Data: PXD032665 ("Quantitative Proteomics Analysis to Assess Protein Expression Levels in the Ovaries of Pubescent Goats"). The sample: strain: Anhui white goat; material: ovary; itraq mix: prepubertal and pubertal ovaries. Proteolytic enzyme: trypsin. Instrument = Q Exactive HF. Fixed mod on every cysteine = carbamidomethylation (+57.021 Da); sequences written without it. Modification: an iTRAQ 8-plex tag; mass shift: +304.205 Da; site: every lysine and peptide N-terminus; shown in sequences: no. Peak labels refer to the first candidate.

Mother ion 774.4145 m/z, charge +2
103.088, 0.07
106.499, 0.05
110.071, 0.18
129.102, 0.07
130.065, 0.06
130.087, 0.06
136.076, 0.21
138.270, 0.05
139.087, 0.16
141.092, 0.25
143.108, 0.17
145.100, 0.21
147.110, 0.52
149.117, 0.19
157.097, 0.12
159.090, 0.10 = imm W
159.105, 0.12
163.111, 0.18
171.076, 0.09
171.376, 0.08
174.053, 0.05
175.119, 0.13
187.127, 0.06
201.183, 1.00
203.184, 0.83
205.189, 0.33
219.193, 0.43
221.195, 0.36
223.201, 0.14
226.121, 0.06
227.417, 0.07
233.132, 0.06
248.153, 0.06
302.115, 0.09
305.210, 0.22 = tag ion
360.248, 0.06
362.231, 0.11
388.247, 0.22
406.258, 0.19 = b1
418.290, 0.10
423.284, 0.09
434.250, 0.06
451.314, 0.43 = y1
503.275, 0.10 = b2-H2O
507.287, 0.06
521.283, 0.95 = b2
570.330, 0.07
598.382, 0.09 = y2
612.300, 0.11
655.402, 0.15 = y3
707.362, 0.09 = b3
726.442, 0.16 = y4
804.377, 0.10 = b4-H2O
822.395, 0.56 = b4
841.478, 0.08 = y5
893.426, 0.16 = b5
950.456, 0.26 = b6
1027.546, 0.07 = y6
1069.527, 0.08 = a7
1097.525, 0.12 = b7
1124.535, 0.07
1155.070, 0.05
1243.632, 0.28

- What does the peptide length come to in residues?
  8 amino acid residues.

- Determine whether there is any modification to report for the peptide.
  The answer is no.

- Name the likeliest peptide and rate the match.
  TDWDAGFK
Certainty: firm, 99%
Also possible: none

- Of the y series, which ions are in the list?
  y1, y2, y3, y4, y5 and y6.

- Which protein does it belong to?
  Nuclear cap-binding protein subunit 2 (A0A8C2QQP3), residues 113 to 120; it is shared, with other genes numbering 3.

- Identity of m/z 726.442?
  m/z 726.442 is y4: the last 4 residues (AGFK), charge 1+.

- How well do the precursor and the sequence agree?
  That is an error of -6.2 ppm, since the calculated m/z is 774.4193.